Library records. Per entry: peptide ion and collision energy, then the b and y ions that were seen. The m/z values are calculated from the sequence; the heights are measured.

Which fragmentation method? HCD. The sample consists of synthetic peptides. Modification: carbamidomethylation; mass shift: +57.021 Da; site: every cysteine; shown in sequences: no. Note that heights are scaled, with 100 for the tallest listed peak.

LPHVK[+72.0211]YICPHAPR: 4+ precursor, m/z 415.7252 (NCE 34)
577.320   100 "y5"
343.209   39 "y3"
480.268   26 "y4"
272.172   23 "y2"
289.164   21 "y5^2"
240.638   21 "y4^2"
175.119   20 "y1"
810.451   10 "b6"
348.203   4 "b3"
425.721   3 "y7^2"

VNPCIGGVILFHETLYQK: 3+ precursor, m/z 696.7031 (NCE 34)
214.119   100 "b2"
918.468   81 "y7"
1065.536   73 "y8"
1178.620   69 "y9"
147.113   61 "y1"
584.286   60 "b5"
752.912   54 "y13^2"
1504.816   49 "y13"
438.235   48 "y3"
781.409   45 "y6"
1291.704   42 "y10"
809.454   39 "y14^2"
937.995   38 "y16^2"
652.366   34 "y5"
889.469   29 "y15^2"
275.171   24 "y2"
459.738   19 "y7^2"
724.401   19 "y12^2"
1617.900   18 "y14"
646.356   18 "y10^2"
551.319   14 "y4"
311.171   12 "b3"
1447.794   11 "y12"
589.814   10 "y9^2"
533.272   9 "y8^2"
471.202   8 "b4"

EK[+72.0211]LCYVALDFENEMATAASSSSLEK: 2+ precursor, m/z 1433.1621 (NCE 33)
808.405   100 "y8"
865.412   100 "b6"
737.368   88 "y7"
980.490   81 "y10"
650.336   57 "y6"
476.271   51 "y4"
1051.527   51 "y11"
563.304   50 "y5"
879.442   47 "y9"
936.450   47 "b7"
1182.567   35 "y12"
777.861   34 "b12^2"
147.113   29 "y1"
276.155   28 "y2"
330.166   22 "b2"
851.385   20 "y16^2"
389.239   19 "y3"
1311.610   14 "y13"
603.281   13 "b4"

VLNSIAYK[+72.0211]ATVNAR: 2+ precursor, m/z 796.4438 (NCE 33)
1065.569   100 "y9"
994.532   50 "y8"
631.352   29 "y6"
831.468   25 "y7"
213.160   16 "b2"
1178.653   15 "y10"
1265.685   14 "y11"
1379.728   12 "y12"
560.315   11 "y5"
360.199   10 "y3"
175.119   10 "y1"
414.235   8 "b4"
327.203   7 "b3"
459.267   6 "y4"
246.156   4 "y2"